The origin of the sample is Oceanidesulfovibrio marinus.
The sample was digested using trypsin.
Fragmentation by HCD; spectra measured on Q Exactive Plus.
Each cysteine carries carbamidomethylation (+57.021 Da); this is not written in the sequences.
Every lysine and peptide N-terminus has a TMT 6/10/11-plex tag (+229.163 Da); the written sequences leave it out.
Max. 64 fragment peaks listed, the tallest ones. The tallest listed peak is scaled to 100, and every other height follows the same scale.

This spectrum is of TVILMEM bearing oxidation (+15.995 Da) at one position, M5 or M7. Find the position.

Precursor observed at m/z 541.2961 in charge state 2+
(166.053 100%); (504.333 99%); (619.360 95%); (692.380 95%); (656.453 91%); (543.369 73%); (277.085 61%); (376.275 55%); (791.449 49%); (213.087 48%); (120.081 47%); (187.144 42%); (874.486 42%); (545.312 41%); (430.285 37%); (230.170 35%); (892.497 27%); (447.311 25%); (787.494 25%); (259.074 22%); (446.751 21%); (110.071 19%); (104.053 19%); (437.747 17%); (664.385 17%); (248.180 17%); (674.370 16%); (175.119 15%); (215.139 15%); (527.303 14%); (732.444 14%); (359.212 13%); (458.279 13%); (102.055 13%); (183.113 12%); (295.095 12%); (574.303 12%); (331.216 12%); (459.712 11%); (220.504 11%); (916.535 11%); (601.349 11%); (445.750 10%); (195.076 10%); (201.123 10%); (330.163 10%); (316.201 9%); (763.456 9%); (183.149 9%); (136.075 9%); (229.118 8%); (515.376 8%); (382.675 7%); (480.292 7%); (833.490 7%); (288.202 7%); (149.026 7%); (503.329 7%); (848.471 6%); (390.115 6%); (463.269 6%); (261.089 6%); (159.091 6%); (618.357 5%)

M7 bears the modification, and the peptide is TVILMEM(+15.99). The signal assigned to y1+ at 166.053, y2+ at 295.095 and b5+ at 787.494 is compatible with M7 and not with M5.

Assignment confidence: 0.90
Lower-ranked matches: TVLIMEM(+15.99) (confidence 0.05)
Labelled peaks (first sequence): 102.055: immonium E, 104.053: immonium M, 166.053: y1+, 230.170: whole tag, 277.085: y2-H2O+, 295.095: y2+, 331.216: b1+, 430.285: b2+, 515.376: a3+, 543.369: b3+, 656.453: b4+, 787.494: b5+, 916.535: b6+